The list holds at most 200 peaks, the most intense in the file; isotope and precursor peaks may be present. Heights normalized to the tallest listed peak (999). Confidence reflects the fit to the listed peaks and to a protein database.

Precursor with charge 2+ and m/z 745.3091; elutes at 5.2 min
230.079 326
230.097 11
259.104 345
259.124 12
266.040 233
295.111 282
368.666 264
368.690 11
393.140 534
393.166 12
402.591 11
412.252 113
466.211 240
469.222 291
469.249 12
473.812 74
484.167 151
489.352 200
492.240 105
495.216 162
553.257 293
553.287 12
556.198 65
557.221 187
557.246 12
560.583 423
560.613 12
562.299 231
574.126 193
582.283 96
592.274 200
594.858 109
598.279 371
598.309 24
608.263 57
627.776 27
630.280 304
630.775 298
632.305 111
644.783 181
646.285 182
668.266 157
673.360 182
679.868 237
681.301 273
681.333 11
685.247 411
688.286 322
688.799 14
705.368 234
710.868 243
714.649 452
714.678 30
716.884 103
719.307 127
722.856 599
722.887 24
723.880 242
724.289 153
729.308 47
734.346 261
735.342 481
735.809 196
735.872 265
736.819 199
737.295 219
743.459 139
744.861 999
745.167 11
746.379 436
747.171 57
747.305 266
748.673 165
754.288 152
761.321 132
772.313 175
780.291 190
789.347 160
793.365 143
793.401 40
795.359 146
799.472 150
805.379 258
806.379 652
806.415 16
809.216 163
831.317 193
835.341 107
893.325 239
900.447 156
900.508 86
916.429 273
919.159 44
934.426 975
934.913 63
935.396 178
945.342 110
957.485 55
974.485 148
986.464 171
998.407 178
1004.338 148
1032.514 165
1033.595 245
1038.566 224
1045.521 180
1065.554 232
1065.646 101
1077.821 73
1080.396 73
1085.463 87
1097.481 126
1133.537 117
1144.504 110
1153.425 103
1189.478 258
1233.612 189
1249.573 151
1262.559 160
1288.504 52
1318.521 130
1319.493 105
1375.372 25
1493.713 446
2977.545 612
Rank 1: (cam)-GDYYEAHQMYR
Posterior probability: 0.85
Precursor error: -3.7 ppm | Bond coverage: 8 of 10 | Source protein: Golgi to ER traffic protein 4 homolog (Get4, Q9D1H7) | Residues: 37-47 | Protein's organism: Mus musculus | Measured neutral mass: 1488.604 Da
Peak identities: 934.426 [y7]; 393.140 [b3]; 685.247 [b5]; 230.079 [b2]; 688.286 [y10++]; 469.222 [y3]; 734.346 [y5]; 805.379 [y6]; 893.325 [b7]; 1097.481 [y8]; 556.198 [b4]

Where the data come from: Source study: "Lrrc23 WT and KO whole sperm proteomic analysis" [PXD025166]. The biological source of the sample is Mus musculus. Conditions of this sample: material: sperm; genotype: Lrrc23 knockout; extract: urea lysate, trypsin digest. Digested with trypsin. Analysis was carried out on timsTOF Pro.